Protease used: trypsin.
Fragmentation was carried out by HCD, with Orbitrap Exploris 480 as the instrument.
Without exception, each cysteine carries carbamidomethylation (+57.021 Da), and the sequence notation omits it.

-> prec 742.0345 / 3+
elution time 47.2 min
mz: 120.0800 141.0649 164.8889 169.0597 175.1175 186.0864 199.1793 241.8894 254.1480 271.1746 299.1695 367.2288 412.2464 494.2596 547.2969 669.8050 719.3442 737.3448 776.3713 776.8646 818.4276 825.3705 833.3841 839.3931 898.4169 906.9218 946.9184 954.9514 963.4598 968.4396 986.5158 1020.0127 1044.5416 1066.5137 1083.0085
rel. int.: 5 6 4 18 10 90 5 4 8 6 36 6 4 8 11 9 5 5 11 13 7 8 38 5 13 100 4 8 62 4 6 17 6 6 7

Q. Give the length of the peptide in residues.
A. A total of 18 residues.

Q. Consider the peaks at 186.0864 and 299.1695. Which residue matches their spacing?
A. The peaks are 113.0831 apart, matching leucine or isoleucine (L/I) with residue mass 113.0841.

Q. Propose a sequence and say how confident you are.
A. ANILFNNVQNYDRDSVWR
Confidence in the match: very high
Runners-up: none in contention

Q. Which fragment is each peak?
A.
120.0800,F immonium
169.0597,b2-NH3
175.1175,y1
186.0864,b2
271.1746,a3
299.1695,b3
412.2464,b4
547.2969,y4
669.8050,y10++
719.3442,y11++
776.3713,y12++
818.4276,y6
833.3841,y13++
839.3931,b14++
898.4169,y14-NH3++
906.9218,y14++
954.9514,y15-NH3++
963.4598,y15++
1020.0127,y16++

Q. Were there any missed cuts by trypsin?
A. No cut occurred after R13, so the count is 1.